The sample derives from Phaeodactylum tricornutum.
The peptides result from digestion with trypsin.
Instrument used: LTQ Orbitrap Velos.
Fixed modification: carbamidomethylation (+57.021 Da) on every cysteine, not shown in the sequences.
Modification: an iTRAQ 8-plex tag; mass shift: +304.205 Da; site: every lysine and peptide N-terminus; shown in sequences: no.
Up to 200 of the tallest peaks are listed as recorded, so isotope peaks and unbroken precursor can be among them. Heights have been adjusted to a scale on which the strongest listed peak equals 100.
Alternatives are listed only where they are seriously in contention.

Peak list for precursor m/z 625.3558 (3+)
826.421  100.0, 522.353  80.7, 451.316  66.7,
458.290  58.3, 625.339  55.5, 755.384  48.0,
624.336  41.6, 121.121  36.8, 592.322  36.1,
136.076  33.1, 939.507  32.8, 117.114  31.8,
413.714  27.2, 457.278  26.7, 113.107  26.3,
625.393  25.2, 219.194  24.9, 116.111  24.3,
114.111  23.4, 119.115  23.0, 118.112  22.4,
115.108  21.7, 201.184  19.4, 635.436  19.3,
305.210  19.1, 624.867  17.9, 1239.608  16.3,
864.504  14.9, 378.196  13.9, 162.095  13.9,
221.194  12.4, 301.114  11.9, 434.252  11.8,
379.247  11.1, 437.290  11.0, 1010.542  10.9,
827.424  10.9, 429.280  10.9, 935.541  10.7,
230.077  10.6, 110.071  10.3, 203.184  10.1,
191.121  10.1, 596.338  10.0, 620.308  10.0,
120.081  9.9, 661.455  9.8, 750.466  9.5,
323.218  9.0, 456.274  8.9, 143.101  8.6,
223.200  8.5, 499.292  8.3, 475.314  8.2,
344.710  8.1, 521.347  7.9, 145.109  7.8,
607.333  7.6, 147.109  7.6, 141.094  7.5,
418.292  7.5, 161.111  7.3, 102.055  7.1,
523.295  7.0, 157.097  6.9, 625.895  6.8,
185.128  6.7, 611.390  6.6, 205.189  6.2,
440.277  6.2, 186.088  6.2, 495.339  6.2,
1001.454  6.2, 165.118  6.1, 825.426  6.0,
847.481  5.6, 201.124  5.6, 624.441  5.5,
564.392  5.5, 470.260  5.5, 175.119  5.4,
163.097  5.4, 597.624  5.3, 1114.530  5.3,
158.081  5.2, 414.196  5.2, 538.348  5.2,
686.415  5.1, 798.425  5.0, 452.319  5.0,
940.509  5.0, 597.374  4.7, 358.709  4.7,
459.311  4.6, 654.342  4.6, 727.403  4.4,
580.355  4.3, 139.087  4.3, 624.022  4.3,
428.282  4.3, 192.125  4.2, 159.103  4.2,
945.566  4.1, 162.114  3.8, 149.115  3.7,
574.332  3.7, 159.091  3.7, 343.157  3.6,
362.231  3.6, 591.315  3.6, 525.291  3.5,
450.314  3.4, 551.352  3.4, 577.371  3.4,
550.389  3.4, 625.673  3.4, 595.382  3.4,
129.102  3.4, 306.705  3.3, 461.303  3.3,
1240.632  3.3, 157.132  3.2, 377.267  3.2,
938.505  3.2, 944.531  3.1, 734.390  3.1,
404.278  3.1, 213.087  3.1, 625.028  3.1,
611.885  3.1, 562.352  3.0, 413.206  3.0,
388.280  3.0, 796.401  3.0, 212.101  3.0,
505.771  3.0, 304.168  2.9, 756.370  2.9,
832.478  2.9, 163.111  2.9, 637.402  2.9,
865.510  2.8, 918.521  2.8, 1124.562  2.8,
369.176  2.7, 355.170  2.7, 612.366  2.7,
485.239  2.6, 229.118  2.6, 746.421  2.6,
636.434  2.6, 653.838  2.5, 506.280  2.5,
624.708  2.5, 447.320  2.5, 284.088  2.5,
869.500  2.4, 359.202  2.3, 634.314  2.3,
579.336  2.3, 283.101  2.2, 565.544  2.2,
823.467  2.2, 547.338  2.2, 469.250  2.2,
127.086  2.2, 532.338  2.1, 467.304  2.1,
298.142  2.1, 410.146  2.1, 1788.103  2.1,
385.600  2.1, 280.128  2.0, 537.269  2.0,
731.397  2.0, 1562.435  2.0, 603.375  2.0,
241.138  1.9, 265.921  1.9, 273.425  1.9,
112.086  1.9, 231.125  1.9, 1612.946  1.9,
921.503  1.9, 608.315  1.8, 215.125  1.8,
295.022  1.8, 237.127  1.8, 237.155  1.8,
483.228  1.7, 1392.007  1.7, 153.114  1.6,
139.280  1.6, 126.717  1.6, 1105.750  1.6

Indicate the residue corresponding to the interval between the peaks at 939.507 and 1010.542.
The residue matching the gap of 71.035 is alanine (A), residue mass 71.037.

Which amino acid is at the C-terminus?
Lysine [K].

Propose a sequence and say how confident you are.
#1 ESAYALANDIAK, 0.99

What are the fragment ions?
E immonium 102.055 | reporter 113.107 | reporter 114.111 | reporter 115.108 | reporter 116.111 | reporter 117.114 | reporter 118.112 | reporter 119.115 | reporter 121.121 | Y immonium 136.076 | internal AL-CO 157.132 | internal AL 185.128 | internal AN 186.088 | internal DI-CO 201.124 | internal DI 229.118 | internal ND 230.077 | internal AND 301.114 | tag ion 305.210 | internal NDI 343.157 | internal LAND 414.196 | b1+ 434.252 | y1+ 451.316 | y1+ isotope 452.319 | y2+ 522.353 | b3+ 592.322 | y3+ 635.436 | y3+ isotope 636.434 | y4+ 750.466 | b4+ 755.384 | a5+ 798.425 | b5+ 826.421 | b5+ isotope 827.424 | y5-NH3+ 847.481 | y5+ 864.504 | y5+ isotope 865.510 | y6-NH3+ 918.521 | y6+ 935.541 | b6+ 939.507 | b6+ isotope 940.509 | b7+ 1010.542 | b9+ 1239.608

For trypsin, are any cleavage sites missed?
Count: 0.

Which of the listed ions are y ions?
y1, y2, y3, y4, y5 and y6.

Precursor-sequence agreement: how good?
The error is +2.6 ppm, given a calculated m/z of 625.3542.